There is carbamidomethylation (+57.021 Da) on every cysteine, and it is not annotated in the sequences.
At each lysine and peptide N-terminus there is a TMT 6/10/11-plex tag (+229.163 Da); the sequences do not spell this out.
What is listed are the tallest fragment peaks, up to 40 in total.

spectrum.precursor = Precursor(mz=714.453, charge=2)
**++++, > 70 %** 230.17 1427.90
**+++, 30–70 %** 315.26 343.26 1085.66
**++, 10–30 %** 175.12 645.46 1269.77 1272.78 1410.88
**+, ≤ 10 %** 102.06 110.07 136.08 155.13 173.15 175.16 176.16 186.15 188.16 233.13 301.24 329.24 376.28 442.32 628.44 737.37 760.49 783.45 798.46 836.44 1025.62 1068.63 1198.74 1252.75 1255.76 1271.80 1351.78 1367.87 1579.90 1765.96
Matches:
- LPVEDKIR (95%)
Formula: C59[13C]8H116N14[15N]2O17
Monoisotopic mass: 1426.8913 Da
Share of listed intensity explained: 69%
Bond coverage: 4 of 7
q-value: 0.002
Source protein: C-1-tetrahydrofolate synthase, cytoplasmic (MTHFD1, P11586)
Position in protein: 820-827
Taxon: Homo sapiens
Neutral mass: 1426.891 Da
Identified fragments: 230.17 = cleaved tag, 1427.90 = p, 1085.66 = y_7, 343.26 = b_1, 315.26 = a_1, 645.46 = y_3, 175.12 = y_1, 1068.63 = y_7-NH3, 783.45 = b_5, 760.49 = y_4, 798.46 = internal PVEDK, 628.44 = y_3-NH3, 102.06 = Imm-E

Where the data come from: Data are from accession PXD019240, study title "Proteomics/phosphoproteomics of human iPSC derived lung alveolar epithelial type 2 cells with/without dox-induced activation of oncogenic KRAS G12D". organism=Homo sapiens. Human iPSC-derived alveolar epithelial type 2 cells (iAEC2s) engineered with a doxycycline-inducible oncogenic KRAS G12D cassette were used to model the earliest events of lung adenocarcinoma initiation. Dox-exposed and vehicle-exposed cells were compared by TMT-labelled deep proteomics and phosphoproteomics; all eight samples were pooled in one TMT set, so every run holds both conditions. Experimental condition: strain: iPSC line with NKX2-1 GFP and SFTPC tdTomato reporters; material: iPSC-derived alveolar epithelial type 2 cells; genotype: doxycycline-inducible KRAS G12D in AAVS1; extract: whole proteome; tmt mix: doxycycline vs vehicle. enzyme=trypsin. Recorded on Q Exactive HF-X. The software merged each recognised isotope cluster into one peak at charge 1.